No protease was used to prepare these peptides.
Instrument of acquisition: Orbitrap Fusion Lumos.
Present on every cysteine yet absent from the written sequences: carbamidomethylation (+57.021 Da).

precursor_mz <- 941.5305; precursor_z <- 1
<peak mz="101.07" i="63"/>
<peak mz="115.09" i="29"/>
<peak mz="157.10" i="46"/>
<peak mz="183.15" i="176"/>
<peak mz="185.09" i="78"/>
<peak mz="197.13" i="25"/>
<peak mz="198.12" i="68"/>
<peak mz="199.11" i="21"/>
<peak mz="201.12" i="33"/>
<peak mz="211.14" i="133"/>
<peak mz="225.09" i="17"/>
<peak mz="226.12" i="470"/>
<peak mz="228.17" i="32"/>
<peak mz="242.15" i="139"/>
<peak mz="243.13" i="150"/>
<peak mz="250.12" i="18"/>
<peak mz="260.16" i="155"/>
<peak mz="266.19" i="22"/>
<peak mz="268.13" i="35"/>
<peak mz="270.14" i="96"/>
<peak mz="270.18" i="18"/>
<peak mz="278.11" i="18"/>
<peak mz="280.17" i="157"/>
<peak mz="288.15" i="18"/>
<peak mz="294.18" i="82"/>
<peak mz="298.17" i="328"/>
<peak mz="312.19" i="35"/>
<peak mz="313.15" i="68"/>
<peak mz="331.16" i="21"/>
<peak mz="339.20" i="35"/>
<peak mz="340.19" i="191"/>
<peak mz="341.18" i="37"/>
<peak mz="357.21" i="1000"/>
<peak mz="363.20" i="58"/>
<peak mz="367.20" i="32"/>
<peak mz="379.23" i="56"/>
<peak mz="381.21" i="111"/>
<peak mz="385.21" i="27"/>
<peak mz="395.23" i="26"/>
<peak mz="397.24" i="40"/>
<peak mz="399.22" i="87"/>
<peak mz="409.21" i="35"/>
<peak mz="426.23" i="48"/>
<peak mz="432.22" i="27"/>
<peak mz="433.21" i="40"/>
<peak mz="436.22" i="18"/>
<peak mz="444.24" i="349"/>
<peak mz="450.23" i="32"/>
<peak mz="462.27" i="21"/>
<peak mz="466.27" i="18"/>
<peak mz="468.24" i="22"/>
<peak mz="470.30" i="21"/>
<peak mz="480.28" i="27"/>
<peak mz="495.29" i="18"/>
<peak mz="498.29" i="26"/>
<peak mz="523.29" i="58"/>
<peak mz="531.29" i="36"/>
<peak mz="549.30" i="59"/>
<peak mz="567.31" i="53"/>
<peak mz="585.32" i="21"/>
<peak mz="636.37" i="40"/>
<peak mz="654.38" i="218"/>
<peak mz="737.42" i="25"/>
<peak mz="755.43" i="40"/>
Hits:
#1 VSTPISPQL - 99%
Formula: C42H72N10O14
Cleavages seen: 6 of 8
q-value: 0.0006
Order not shown by the fragments: V1-S2, Q8-L9
Peaks accounted for: 357.21 y3 | 444.24 y4 | 298.17 int. PIS | 654.38 y6 | 280.17 int. PIS-H2O | 260.16 y2 | 242.15 y2-H2O | 399.22 int. STPI | 294.18 int. TPI-H2O | 313.15 int. SPQ | 101.07 imm. Q | 523.29 int. PISPQ | 567.31 b6-H2O | 426.23 y4-H2O | 636.37 y6-H2O | 755.43 y7 | 312.19 int. TPI | 339.20 y3-H2O | 367.20 b4-H2O | 480.28 b5-H2O | 385.21 b4 | 395.23 int. PISP | 498.29 b5 | 737.42 y7-H2O | 470.30 a5 | 585.32 b6 | 288.15 b3